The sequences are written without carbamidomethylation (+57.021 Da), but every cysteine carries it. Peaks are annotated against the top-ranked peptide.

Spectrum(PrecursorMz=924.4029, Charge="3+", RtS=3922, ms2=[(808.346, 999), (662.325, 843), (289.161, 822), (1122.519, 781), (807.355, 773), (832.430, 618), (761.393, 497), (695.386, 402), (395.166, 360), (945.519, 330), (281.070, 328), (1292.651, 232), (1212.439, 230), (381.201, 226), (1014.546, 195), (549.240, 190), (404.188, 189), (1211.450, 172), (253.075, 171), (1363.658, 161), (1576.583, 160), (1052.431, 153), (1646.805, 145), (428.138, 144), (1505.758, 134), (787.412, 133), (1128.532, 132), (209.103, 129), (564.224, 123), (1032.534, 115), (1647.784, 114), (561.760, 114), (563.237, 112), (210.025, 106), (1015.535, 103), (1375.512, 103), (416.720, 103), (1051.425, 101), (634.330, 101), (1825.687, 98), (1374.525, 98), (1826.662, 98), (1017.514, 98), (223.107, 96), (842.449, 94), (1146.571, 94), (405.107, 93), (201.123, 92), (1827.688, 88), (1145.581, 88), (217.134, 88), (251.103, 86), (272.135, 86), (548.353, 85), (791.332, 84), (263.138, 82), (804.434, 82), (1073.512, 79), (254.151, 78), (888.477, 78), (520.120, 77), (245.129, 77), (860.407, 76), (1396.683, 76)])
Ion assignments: IS internal (201.12), b2 (209.10), PF-CO internal (217.13), SY-CO internal (223.11), PF internal (245.13), SY internal (251.10), y2-NH3 (272.14), y2 (289.16), b8++ (381.20), b4 (395.17), y3 (404.19), CED internal (405.11), b9++ (416.72), b6 (549.24), y4 (564.22), a7 (634.33), b7 (662.33), b8 (761.39), a9 (804.43), y6 (808.35), b9 (832.43), b10 (945.52), b11-H2O (1014.55), y9 (1212.44), y10 (1375.51), b14 (1396.68), y12 (1576.58), y14 (1826.66)
Peptide: HAADPGLVAISYSNYCEDPFCN[Deamidated]NR [0.80]; alternatively HAADPGLVAISYSNYCEDPFCNNR as its M+1 isotope [0.10]
Measured neutral mass: 2770.187 Da

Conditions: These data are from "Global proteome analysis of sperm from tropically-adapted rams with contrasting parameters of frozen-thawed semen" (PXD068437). This one is from Ovis aries. Experimental condition: strain: hair sheep. The digestion used trypsin. Mass spectrometer used: Q Exactive Plus.